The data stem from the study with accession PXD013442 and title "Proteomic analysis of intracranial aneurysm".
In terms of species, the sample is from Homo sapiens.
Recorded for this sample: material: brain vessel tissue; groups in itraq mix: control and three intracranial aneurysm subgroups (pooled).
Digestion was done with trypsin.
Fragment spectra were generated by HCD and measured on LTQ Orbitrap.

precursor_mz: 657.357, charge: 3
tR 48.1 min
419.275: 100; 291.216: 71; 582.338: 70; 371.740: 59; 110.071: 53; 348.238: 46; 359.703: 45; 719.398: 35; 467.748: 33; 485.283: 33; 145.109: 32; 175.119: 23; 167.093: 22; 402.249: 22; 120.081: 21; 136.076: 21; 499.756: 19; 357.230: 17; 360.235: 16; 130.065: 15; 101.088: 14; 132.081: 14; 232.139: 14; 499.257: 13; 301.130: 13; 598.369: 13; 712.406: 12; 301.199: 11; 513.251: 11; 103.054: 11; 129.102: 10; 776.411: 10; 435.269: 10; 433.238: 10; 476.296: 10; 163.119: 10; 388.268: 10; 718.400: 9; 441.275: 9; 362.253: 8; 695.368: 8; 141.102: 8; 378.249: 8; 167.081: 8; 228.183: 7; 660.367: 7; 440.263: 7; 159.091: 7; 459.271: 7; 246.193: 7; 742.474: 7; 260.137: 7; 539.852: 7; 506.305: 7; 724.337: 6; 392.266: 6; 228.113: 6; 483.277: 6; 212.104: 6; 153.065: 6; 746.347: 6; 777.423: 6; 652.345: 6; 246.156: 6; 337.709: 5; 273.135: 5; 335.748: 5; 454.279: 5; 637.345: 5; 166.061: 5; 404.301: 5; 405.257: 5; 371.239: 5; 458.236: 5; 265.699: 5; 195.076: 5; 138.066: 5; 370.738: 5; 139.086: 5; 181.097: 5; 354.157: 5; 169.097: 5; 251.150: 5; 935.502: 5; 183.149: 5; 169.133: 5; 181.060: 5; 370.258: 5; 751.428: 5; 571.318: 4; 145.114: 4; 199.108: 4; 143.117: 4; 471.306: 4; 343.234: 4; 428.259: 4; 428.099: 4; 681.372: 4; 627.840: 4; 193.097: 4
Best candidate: (itraq4)-DK(itraq4)ADFC(cam)IIHYAGK(itraq4)
Reliability: firm
Not ruled out: nothing close
PTMs: an iTRAQ 4-plex tag on the N-terminus, an iTRAQ 4-plex tag on K2, carbamidomethylation on C6 and an iTRAQ 4-plex tag on K13
Calculated monoisotopic mass: 1969.0457 Da
Share of listed intensity explained: 46%
Order taken from the database: K2-D4
Matched peaks: 291.216 y1; 348.238 y2; 419.275 y3; 582.338 y4; 719.398 y5; 260.137 b1; 718.400 b4; 359.703 b4^2; 433.238 b5^2; 513.251 b6^2; 402.249 y3-NH3; 232.139 a1; 251.150 internal IH; 273.135 internal HY-CO; 301.130 internal HY; 459.271 internal K(itraq4)AD; 110.071 H immonium; 120.081 F immonium; 136.076 Y immonium; 145.109 whole tag